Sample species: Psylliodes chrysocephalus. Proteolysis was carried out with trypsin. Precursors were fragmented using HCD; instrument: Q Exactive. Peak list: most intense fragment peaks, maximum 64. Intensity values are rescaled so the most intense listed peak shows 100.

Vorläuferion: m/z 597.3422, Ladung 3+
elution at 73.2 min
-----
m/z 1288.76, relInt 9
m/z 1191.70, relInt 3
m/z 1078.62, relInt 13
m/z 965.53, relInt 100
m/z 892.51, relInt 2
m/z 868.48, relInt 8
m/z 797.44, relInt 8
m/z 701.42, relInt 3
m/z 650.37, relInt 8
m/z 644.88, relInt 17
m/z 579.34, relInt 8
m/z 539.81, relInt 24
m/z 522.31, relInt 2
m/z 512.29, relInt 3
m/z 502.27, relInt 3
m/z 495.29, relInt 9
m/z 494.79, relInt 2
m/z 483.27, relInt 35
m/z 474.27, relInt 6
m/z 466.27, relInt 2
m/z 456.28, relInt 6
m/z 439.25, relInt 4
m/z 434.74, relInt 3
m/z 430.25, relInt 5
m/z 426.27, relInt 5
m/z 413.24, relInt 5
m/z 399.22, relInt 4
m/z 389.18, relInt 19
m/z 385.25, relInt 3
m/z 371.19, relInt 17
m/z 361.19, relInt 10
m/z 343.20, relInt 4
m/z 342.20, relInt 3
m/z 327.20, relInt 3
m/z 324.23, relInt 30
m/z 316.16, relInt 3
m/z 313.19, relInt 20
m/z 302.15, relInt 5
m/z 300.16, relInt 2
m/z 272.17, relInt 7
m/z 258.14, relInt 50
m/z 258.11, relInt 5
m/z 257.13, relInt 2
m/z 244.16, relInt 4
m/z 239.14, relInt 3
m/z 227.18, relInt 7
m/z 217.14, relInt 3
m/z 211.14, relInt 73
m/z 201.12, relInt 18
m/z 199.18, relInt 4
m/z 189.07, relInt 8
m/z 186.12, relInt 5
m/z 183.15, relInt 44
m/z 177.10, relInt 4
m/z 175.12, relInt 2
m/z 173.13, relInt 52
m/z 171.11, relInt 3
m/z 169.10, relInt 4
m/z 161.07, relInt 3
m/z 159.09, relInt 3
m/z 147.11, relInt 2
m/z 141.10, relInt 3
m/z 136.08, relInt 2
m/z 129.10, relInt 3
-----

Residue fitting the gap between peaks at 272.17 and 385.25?
Here the gap is 113.08, a match for leucine or isoleucine (L/I) with its residue mass of 113.08.

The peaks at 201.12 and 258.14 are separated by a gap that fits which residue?
The step is 57.02; glycine (G) has residue mass 57.02 and matches it.

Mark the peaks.
y1	175.12
y2	272.17
y3	385.25
y4	522.31
y5	579.34
y6	650.37
y7	797.44
y8	868.48
y8 2+	434.74
y9	965.53
y9 2+	483.27
y10	1078.62
y10 2+	539.81
y11	1191.70
y12	1288.76
y12 2+	644.88
y13 2+	701.42
b2	201.12
b3	258.14
b4	389.18
b5	502.27
a2	173.13
a4	361.19
a5	474.27
int(PA-CO)	141.10
int(GM-CO)	161.07
int(PA)	169.10
int(LG)	171.11
int(IP-CO)	183.15
int(GM)	189.07
int(IL-CO)	199.18
int(IP)	211.14
int(IL)	227.18
int(LGM)	302.15
int(PAF)	316.16
int(IPI)	324.23

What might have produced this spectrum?
SLGMIPILPAFAGHLPR [confident]

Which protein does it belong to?
Alpha-N-acetylglucosaminidase (PSYICH_LOCUS6745, A0A9P0GD96), residues 241 to 257.

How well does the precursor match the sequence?
The calculated m/z comes out at 597.3430, for an error of -1.4 ppm.

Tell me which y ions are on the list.
y1, y2, y3, y4, y5, y6, y7, y8, y9, y10, y11, y12 and y13.

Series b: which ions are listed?
b2, b3, b4 and b5.